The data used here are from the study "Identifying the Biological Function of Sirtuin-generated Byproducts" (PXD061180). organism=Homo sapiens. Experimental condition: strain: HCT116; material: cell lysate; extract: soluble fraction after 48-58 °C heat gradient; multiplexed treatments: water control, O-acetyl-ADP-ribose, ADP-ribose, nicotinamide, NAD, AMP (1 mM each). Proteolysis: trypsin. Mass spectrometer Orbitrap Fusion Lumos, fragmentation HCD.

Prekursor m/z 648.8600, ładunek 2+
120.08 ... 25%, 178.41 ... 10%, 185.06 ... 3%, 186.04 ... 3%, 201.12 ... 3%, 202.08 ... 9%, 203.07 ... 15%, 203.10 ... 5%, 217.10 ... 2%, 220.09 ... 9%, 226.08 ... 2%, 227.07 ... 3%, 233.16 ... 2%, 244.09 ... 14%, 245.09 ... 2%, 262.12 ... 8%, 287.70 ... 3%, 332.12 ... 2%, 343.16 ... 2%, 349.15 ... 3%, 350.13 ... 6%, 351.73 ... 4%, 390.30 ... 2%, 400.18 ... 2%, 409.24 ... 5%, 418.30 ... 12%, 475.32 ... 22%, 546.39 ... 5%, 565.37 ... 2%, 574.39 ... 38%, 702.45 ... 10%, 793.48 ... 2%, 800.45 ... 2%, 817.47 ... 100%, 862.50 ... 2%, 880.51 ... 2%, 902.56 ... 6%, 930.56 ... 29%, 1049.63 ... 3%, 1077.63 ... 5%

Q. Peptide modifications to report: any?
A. Affirmative: a TMTpro tag on the N-terminus.

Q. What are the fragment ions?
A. y2 +NS at 220.09, b1 +(+304.21)-L at 418.30, b2 +G at 475.32, b3 +V at 574.39, b4 +Q at 702.45, b5 +D at 817.47, b6 +L at 930.56, b7 +F at 1077.63, y2-H2O at 202.08, y2-NH3 at 203.07, y3-H2O at 349.15, y3-NH3 at 350.13, b5-NH3 at 800.45, a1 at 390.30, a3 at 546.39, a6 at 902.56, a7 at 1049.63, QD internal at 244.09, FN internal at 262.12, VQD internal at 343.16, GVQD internal at 400.18, immonium F at 120.08

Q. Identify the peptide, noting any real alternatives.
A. (+304.21)-LGVQDLFNS
Estimated confidence: 99%

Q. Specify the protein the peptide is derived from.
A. Leukocyte elastase inhibitor (SERPINB1, P30740), residues 291 to 299.

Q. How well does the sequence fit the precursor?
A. The computed m/z is 648.8596; the error is therefore +0.6 ppm.

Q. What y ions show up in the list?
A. y2.

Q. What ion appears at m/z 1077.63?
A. m/z 1077.63: b7, the first 7 residues (LGVQDLF), charge 1+.